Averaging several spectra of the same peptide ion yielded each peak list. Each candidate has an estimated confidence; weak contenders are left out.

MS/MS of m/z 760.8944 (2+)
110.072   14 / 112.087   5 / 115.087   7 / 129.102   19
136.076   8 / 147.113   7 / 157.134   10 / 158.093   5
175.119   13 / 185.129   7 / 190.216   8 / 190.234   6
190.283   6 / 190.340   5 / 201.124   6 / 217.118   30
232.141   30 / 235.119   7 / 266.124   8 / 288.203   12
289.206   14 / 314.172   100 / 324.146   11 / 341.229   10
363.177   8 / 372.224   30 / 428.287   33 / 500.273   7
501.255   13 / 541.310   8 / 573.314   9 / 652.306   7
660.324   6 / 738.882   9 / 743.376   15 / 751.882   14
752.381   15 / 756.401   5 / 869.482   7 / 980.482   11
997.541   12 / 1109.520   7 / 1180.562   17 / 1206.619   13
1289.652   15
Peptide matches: {"ALRAETNIQYEGR": "99%"}
Chemical formula: C64H105N21O22
Explained intensity: 33%
Protein match: D-amino acid dehydrogenase (dadA, P0A6J5)
Interpreted peaks:
- 112.087: imm(R-NH3)
- 136.076: imm(Y)
- 157.134: a2
- 158.093: y1-NH3
- 175.119: y1
- 185.129: b2
- 232.141: y2
- 341.229: b3
- 541.310: b5
- 652.306: y5
- 660.324: y11-NH3²⁺
- 752.381: p-NH3²⁺
- 756.401: b7
- 869.482: b8
- 980.482: y8
- 997.541: b9
- 1109.520: y9
- 1180.562: y10
- 1289.652: b11

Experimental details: Source organism: Escherichia coli. Fragmentation | HCD.